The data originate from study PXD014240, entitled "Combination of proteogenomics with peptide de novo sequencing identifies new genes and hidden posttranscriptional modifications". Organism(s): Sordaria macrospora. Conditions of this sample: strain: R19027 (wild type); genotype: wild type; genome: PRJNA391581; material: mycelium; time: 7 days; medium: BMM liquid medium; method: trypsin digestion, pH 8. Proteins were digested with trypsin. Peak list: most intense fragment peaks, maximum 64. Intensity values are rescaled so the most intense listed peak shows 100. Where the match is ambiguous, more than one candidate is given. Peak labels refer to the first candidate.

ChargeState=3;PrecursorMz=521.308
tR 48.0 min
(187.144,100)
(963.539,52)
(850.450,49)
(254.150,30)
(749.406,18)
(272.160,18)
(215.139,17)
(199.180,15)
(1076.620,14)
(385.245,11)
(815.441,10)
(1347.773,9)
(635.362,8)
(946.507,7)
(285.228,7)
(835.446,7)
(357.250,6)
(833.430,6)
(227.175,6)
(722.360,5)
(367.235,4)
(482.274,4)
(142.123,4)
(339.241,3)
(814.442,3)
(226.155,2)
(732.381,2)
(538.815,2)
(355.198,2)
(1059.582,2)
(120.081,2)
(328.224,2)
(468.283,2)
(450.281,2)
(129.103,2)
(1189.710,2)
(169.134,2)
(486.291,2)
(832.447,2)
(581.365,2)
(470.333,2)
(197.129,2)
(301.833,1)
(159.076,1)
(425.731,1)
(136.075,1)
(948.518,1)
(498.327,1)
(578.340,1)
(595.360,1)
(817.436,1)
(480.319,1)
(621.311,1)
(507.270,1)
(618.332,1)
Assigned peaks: imm. F at 120.08, y1-H2O at 129.10, GT internal at 159.08, a2 at 187.14, b2-H2O at 197.13, LI-CO internal at 199.18, b2 at 215.14, LI internal at 227.18, b3-H2O at 254.15, b3 at 272.16, TLI internal at 328.22, b4-H2O at 355.20, LGTL internal at 385.25, y7²⁺ at 425.73, y3 at 450.28, b5-H2O at 468.28, y8²⁺ at 482.27, b5 at 486.29, y9²⁺ at 538.82, y4 at 578.34, b6-H2O at 581.37, y10²⁺ at 595.36, y5-NH3 at 618.33, y5 at 635.36, y6-NH3 at 732.38, y6 at 749.41, y7-H2O at 832.45, y7-NH3 at 833.43, y7 at 850.45, y8-NH3 at 946.51, y8 at 963.54, y9-NH3 at 1059.58, y9 at 1076.62, y10 at 1189.71, y12 at 1347.77
ID: TLGTLIITNGQFRK
How sure: high
Share of listed intensity explained: 86% | Bonds covered: 10 of 13 | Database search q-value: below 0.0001 | From protein: DNA ligase (SMACR_00082, A0A8S8ZKB7) | Location: 138-151 | Organism: Sordaria macrospora | Precursor neutral mass: 1560.902 Da | Order not shown by the fragments: T1-L2, F12-K14